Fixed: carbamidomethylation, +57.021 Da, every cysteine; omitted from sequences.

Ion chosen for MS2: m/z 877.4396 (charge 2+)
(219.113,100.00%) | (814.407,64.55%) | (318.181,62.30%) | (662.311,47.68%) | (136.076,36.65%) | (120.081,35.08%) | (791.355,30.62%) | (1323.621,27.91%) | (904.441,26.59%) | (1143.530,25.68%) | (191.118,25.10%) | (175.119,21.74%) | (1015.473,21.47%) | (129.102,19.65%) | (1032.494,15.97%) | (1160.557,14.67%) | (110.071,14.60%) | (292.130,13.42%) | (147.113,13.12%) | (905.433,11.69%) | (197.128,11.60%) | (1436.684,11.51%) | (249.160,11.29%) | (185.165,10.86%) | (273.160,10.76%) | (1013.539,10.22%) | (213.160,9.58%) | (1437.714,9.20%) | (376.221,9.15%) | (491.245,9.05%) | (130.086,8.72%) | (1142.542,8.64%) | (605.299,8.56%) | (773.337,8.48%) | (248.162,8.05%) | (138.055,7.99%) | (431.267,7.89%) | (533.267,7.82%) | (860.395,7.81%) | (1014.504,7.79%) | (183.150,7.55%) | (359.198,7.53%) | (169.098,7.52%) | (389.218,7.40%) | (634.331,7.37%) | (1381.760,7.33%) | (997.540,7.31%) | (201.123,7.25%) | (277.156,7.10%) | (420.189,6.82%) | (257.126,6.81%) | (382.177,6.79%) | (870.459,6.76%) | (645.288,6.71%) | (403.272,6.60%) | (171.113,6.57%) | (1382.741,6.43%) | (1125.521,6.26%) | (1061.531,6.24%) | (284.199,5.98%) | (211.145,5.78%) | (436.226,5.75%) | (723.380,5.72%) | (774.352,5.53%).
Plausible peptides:
- FAVLYQQLEGNDQTK | very strong, 99%
Mods: none; Theoretical neutral mass: 1752.8683 Da; Mass error: -2.1 ppm; Explained intensity: 67%; Bonds covered: 12 of 14; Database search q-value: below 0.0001; Protein match: Receptor-type tyrosine-protein phosphatase zeta (PTPRZ1, G1T4Z5); Protein's organism: Oryctolagus cuniculus; Neutral mass: 1752.865 Da; Order not fixed by the main ion series: F1-A2, G10-N11
Ions assigned: {"y1 +K": 147.113, "y2 +T": 248.162, "y3 +Q": 376.221, "y4 +D": 491.245, "y6 +GN": 662.311, "y7 +E": 791.355, "y8 +L": 904.441, "y9 +Q": 1032.494, "y10 +Q": 1160.557, "y11 +Y": 1323.621, "b2 +FA": 219.113, "b3 +V": 318.181, "b4 +L": 431.267, "y1-H2O": 129.102, "y1-NH3": 130.086, "y6-NH3": 645.288, "y7-H2O": 773.337, "y9-NH3": 1015.473, "y10-H2O": 1142.542, "y10-NH3": 1143.530, "a2": 191.118, "a4": 403.272, "internal-AV": 171.113, "internal-VL-CO": 185.165, "internal-VL": 213.160, "internal-LY-CO": 249.160, "internal-QQ": 257.126, "internal-LY": 277.156, "internal-AVL": 284.199, "internal-YQ": 292.130, "internal-YQQ": 420.189, "imm(F)": 120.081, "imm(Y)": 136.076}

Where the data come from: The sample under study is from Oryctolagus cuniculus. For digestion, trypsin was used. Measured on Orbitrap Exploris 240.